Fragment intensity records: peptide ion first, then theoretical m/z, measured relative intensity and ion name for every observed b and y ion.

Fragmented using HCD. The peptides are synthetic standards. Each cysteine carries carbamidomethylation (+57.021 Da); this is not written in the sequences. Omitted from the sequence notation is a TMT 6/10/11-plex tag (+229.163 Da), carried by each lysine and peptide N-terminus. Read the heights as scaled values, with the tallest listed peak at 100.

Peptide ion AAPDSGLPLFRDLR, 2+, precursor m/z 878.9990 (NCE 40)
175.12	35	y_1
288.20	100	y_2
301.21	93	b_1
372.24	58	b_2
403.23	12	y_3
458.77	1	y_7^2
469.30	2	b_3
559.33	3	y_4
584.32	40	b_4
587.34	7	y_10^2
671.36	6	b_5
677.89	2	b_11^2
693.38	3	y_12^2
706.40	2	y_5
728.38	25	b_6
728.90	2	y_13^2
735.40	10	b_12^2
791.94	2	b_13^2
819.48	1	y_6
841.46	28	b_7
916.54	5	y_7
938.51	3	b_8
1051.60	5	b_9
1086.64	2	y_9
1173.67	12	y_10
1198.67	3	b_10
1354.77	2	b_11
1385.75	3	y_12
1469.80	10	b_12
1582.88	5	b_13

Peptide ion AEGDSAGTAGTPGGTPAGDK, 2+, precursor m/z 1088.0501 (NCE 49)
301.21	46	b_1
376.28	60	y_1
430.25	38	b_2
487.27	15	b_3
491.30	5	y_2
548.32	16	y_3
602.30	100	b_4
619.36	7	y_4
629.34	1	y_12^2
689.33	33	b_5
716.41	25	y_5
760.37	17	b_6
817.39	24	b_7
873.43	2	y_18^2
918.44	12	b_8
931.50	1	y_8
989.47	6	b_9
1046.50	6	b_10

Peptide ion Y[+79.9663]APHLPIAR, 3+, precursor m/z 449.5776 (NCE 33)
175.12	9	y_1
228.65	7	y_4^2
246.16	3	y_2
359.24	3	y_3
389.68	61	b_4^2
446.22	8	b_5^2
456.29	100	y_4
473.20	2	b_1
544.24	15	b_2
551.29	2	b_7^2
569.38	20	y_5
641.29	6	b_3
706.44	2	y_6
778.35	9	b_4
891.43	1	b_5

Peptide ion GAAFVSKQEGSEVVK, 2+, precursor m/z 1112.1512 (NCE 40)
287.19	16	b_1
358.23	42	b_2
376.28	100	y_1
429.27	67	b_3
475.34	34	y_2
574.41	26	y_3
576.33	88	b_4
624.38	5	b_8^2
675.40	42	b_5
688.90	5	b_9^2
703.46	11	y_4
731.44	6	y_9^2
760.93	10	b_11^2
762.43	16	b_6
774.95	9	y_10^2
790.49	6	y_5
825.45	24	b_12^2
847.51	28	y_6
874.98	10	b_13^2
924.52	5	b_14^2
976.55	14	y_7
1104.61	17	y_8
1119.69	16	b_7
1247.75	16	b_8
1376.79	14	b_9
1548.90	8	y_10
1649.89	7	b_12

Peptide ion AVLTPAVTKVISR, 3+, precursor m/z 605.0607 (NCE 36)
175.12	69	y_1
262.15	15	y_2
301.21	66	b_1
375.24	9	y_3
400.28	64	b_2
416.28	6	y_5^2
466.81	13	y_6^2
474.30	11	y_4
513.36	61	b_3
516.34	13	y_7^2
551.86	2	y_8^2
600.39	100	y_9^2
614.41	92	b_4
650.91	48	y_10^2
670.44	40	b_9^2
707.45	49	y_11^2
719.97	42	b_10^2
756.99	47	y_12^2
776.52	25	b_11^2
782.50	38	b_6
820.03	43	b_12^2
831.56	8	y_5
881.57	14	b_7
932.61	23	y_6
982.61	3	b_8
1031.68	12	y_7
1102.71	10	y_8
1199.77	76	y_9
1300.81	20	y_10
1413.90	8	y_11

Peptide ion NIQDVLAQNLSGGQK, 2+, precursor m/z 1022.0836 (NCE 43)
344.21	100	b_1
376.28	28	y_1
457.30	26	b_2
504.33	6	y_2
561.36	8	y_3
585.36	12	b_3
618.38	12	y_4
700.38	73	b_4
705.41	12	y_5
799.45	19	b_5
818.49	4	y_6
912.54	11	b_6
932.54	4	y_7
983.57	5	b_7
1060.59	2	y_8
1111.63	2	b_8
1131.63	3	y_9

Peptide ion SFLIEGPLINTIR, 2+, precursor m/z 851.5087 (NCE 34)
175.12	37	y_1
288.20	10	y_2
317.20	49	b_1
389.25	7	y_3
464.27	60	b_2
503.29	9	y_4
577.35	85	b_3
616.38	6	y_5
690.44	53	b_4
819.48	72	b_5
826.51	27	y_7
876.50	42	b_6
883.54	100	y_8
1012.58	64	y_9
1086.64	23	b_8
1125.66	48	y_10
1199.72	16	b_9
1238.75	32	y_11
1313.77	5	b_10
1385.82	21	y_12
1414.81	4	b_11
1527.90	6	b_12